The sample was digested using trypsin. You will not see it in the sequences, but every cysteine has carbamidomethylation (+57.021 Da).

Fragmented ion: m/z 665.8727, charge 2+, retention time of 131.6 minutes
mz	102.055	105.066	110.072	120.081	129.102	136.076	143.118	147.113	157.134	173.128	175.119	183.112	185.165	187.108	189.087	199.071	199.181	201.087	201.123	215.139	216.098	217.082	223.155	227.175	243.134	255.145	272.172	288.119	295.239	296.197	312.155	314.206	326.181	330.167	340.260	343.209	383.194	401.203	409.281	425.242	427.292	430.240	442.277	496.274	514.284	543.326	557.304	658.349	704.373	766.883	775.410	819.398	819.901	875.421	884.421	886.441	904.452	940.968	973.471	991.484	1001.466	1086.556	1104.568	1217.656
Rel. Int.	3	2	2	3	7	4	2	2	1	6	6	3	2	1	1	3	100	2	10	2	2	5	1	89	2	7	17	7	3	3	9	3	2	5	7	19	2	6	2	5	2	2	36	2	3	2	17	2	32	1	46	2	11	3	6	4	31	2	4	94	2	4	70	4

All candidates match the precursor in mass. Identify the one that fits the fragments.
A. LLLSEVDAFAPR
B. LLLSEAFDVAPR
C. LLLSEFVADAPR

Candidate B.

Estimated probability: 99%
Labelled peaks: 199.181 a2 | 991.484 y9 | 227.175 b2 | 1104.568 y10 | 775.410 y7 | 442.277 y4 | 704.373 y6 | 904.452 y8 | 343.209 y3 | 557.304 y5 | 272.172 y2 | 201.123 internal LS | 312.155 internal LSE-H2O | 288.119 internal SEA | 255.145 y2-NH3 | 340.260 b3 | 401.203 internal LSEA | 175.119 y1 | 173.128 internal LS-CO | 217.082 internal SE | 330.167 internal LSE | 973.471 y9-H2O | 1217.656 y11 | 1086.556 y10-H2O | 886.441 y8-H2O | 183.112 internal LS-H2O | 120.081 imm(F) | 314.206 internal LLS | 102.055 imm(E) | 296.197 internal LLS-H2O | 199.071 internal SE-H2O | 427.292 b4 | 201.087 internal EA | 383.194 internal DVAP | 326.181 y3-NH3 | 409.281 b4-H2O | 189.087 internal SE-CO